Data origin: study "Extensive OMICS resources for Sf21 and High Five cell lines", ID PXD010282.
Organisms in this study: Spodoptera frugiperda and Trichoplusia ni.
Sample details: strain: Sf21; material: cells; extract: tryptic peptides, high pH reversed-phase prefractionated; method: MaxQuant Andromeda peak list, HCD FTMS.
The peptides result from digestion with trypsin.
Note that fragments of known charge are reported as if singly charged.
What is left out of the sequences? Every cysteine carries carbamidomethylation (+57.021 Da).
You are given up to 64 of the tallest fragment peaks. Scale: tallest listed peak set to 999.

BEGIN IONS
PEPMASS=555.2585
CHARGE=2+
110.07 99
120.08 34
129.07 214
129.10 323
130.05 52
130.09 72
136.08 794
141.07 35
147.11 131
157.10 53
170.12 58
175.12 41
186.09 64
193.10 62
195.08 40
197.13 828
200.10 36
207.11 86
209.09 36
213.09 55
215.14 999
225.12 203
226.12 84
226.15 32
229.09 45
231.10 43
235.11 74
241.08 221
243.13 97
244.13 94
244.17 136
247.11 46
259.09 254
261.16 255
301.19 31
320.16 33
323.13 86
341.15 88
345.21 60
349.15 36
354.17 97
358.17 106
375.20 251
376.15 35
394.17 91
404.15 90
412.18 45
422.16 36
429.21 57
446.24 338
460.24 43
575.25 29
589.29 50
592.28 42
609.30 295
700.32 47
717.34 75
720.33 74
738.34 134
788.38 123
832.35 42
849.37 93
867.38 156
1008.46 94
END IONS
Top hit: EIEEYANNK 0.99
Monoisotopic mass: 1108.5037 Da; Measured neutral mass: 1108.502 Da; Stretches of unproven order: E1-I2
Peak assignments: 215.14 = a2+ | 136.08 = imm(Y) | 446.24 = y4+ | 129.10 = y1-H2O+ | 609.30 = y5+ | 261.16 = y2+ | 259.09 = internal EE | 375.20 = y3+ | 241.08 = internal EE-H2O | 225.12 = b2-H2O+ | 867.38 = y7+ | 738.34 = y6+ | 147.11 = y1+ | 358.17 = y3-NH3+ | 354.17 = b3-H2O+ | 243.13 = b2+ | 244.13 = y2-NH3+ | 849.37 = b7+ | 404.15 = internal EEY-H2O | 207.11 = internal YA-CO | 720.33 = y6-H2O+ | 235.11 = internal YA | 130.09 = y1-NH3+ | 186.09 = internal AN | 429.21 = y4-NH3+ | 229.09 = internal NN | 231.10 = internal EE-CO | 592.28 = y5-NH3+ | 349.15 = internal YAN | 422.16 = internal EEY